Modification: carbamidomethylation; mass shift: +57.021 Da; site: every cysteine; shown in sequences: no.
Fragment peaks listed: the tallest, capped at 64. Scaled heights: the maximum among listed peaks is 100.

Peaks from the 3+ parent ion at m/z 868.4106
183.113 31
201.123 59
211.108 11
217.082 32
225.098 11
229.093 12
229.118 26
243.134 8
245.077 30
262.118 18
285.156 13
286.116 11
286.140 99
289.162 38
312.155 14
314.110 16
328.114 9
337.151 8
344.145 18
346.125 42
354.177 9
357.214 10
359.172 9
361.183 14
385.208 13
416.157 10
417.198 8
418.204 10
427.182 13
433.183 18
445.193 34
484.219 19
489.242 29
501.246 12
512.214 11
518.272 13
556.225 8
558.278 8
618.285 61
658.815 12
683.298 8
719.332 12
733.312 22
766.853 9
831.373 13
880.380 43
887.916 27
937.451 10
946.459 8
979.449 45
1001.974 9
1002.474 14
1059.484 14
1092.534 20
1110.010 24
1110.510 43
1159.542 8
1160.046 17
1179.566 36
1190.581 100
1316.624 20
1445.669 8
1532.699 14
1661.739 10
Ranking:
1. GVEVTDEVIESEHSIVFDEAENR, probability 99%
PTMs: none
Formula: C110H171N29O44
Calculated monoisotopic mass: 2602.2035 Da
Precursor error: +2.5 ppm
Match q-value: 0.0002
Measured neutral mass: 2602.210 Da
Residues whose order the peaks leave open: G1-E3, N22-R23
Assignments: 289.162 = y2; 418.204 = y3; 489.242 = y4; 618.285 = y5; 733.312 = y6; 880.380 = y7; 979.449 = y8; 1092.534 = y9; 1179.566 = y10; 1316.624 = y11; 658.815 = y11²⁺; 1445.669 = y12; 1532.699 = y13; 766.853 = y13²⁺; 1661.739 = y14; 831.373 = y14²⁺; 887.916 = y15²⁺; 937.451 = y16²⁺; 1001.974 = y17²⁺; 1059.484 = y18²⁺; 1110.010 = y19²⁺; 1159.542 = y20²⁺; 286.140 = b3; 385.208 = b4; 357.214 = a4; 183.113 = internal-VT-H2O; 201.123 = internal-VT; 211.108 = internal-VE-H2O; 217.082 = internal-TD; 225.098 = internal-HS; 229.118 = internal-VE; 243.134 = internal-IE; 245.077 = internal-DE; 328.114 = internal-TDE-H2O; 344.145 = internal-DEV; 346.125 = internal-TDE; 445.193 = internal-EVTD; 1002.474 = y17²⁺ 13C; 1110.510 = y19²⁺ 13C; 1160.046 = y20²⁺ 13C

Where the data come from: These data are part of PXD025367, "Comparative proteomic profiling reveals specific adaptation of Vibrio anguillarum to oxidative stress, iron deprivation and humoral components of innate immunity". The specimen is from Vibrio anguillarum. Cleavage enzyme: trypsin. Run on Q Exactive, fragmented with HCD.